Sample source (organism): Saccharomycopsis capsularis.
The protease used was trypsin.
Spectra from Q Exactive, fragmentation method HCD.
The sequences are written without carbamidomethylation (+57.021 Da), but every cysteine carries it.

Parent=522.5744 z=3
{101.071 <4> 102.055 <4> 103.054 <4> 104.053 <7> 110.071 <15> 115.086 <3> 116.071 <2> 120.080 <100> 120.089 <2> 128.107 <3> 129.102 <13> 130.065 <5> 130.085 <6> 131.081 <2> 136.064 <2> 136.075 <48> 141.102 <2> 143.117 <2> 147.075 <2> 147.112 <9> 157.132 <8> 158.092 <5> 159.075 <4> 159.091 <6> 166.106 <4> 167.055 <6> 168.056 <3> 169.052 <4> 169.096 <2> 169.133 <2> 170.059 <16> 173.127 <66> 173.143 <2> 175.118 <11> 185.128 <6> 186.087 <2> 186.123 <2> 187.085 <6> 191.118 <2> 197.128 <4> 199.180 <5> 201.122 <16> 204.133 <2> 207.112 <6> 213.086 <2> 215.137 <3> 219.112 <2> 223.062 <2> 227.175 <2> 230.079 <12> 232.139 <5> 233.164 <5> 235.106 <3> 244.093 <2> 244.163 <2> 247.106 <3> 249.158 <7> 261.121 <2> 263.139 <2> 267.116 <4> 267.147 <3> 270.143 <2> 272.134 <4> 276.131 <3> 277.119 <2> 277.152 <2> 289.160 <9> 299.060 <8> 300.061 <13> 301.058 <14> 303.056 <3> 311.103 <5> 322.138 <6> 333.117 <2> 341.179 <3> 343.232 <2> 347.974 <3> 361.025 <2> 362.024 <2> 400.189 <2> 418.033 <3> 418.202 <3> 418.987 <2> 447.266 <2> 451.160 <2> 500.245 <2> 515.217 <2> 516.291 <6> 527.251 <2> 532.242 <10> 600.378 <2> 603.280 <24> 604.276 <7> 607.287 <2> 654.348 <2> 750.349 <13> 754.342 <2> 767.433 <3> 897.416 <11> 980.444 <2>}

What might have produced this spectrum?
SLSAYM(ox)FFANENR
ID confidence: 0.99
Other candidates: none

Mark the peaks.
immonium E 102.06, immonium M 104.05, immonium F 120.08, int. SA-CO 131.08, immonium Y 136.08, y1-NH3 158.09, int. SA 159.08, a2 173.13, y1 175.12, int. AN 186.09, int. FA-CO 191.12, b2 201.12, int. AY-CO 207.11, int. FA 219.11, int. AY 235.11, int. NE 244.09, b3-H2O 270.14, y2-NH3 272.13, y2 289.16, int. YM(ox) 311.10, int. SAY 322.14, b4-H2O 341.18, y3-H2O 400.19, y3 418.20, y4-NH3 515.22, y4 532.24, y5 603.28, y6 750.35, y7 897.42

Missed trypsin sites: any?
No site was missed.